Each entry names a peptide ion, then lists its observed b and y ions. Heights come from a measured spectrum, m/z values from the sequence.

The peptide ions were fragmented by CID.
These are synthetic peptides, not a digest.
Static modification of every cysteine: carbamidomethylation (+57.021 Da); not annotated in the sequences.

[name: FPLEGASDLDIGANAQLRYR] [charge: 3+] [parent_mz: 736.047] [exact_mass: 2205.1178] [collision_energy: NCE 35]
245.128 <20> b2+
358.213 <30> b3+
487.255 <70> b4+
524.786 <20> y9++
544.277 <10> b5+
581.328 <360> y10++
615.314 <20> b6+
638.841 <30> y11++
695.383 <210> y12++
752.897 <60> y13++
796.413 <250> y14++
817.373 <30> b8+
831.932 <140> y15++
860.442 <999> y16++
924.964 <699> y17++
981.506 <759> y18++
1030.032 <80> y19++
1045.484 <70> b10+
1161.649 <20> y10+
END

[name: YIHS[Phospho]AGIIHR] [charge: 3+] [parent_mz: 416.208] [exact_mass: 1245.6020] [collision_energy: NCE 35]
156.593 <20> y2++
175.119 <110> y1+
213.135 <170> y3++
269.677 <60> y4++
277.155 <150> b2+
298.187 <40> y5++
312.178 <330> y2+
333.706 <80> y6++
355.139 <30> b6++
425.262 <420> y3+
468.223 <20> b8++
485.735 <999> y8++
536.752 <60> b9++
538.346 <50> y4+
542.277 <100> y9++
581.212 <20> b4+
595.367 <20> y5+
666.405 <10> y6+
709.271 <110> b6+
822.355 <90> b7+
935.439 <10> b8+
END

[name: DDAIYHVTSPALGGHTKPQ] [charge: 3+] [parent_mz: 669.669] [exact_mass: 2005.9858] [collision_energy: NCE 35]
231.061 <90> b2+
237.140 <40> y4++
244.129 <340> y2+
302.098 <310> b3+
305.669 <70> y5++
334.180 <50> y6++
358.156 <20> b6++
362.690 <120> y7++
372.224 <60> y3+
407.690 <30> b7++
415.182 <150> b4+
419.233 <120> y8++
454.751 <30> y9++
458.214 <10> b8++
473.272 <120> y4+
501.730 <40> b9++
503.277 <240> y10++
546.793 <180> y11++
550.256 <60> b10++
578.246 <140> b5+
585.775 <90> b11++
597.317 <470> y12++
610.331 <200> y5+
642.317 <250> b12++
646.852 <220> y13++
699.338 <60> b14++
715.305 <969> b6+
724.374 <380> y7+
767.868 <210> b15++
796.913 <999> y15++
814.373 <290> b7+
818.392 <260> b16++
837.458 <150> y8+
853.455 <100> y16++
882.439 <699> b17++
888.973 <70> y17++
908.495 <70> y9+
915.421 <90> b8+
930.966 <789> b18++
946.487 <20> y18++
1002.453 <100> b9+
1005.548 <100> y10+
1092.580 <40> y11+
1170.543 <180> b11+
1193.627 <100> y12+
1283.627 <50> b12+
1292.696 <30> y13+
1340.648 <30> b13+
1397.670 <40> b14+
END

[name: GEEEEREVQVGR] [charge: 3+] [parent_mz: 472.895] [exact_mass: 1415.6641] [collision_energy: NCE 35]
187.071 <240> b2+
230.137 <20> y4++
232.140 <80> y2+
279.672 <50> y5++
316.114 <60> b3+
331.209 <240> y3+
365.654 <30> b6++
422.243 <80> y7++
430.175 <90> b7++
445.157 <40> b4+
459.267 <619> y4+
479.709 <40> b8++
486.765 <130> y8++
543.739 <240> b9++
551.286 <280> y9++
558.336 <60> y5+
574.199 <20> b5+
593.273 <70> b10++
615.807 <999> y10++
687.378 <30> y6+
730.300 <20> b6+
859.343 <60> b7+
958.411 <30> b8+
END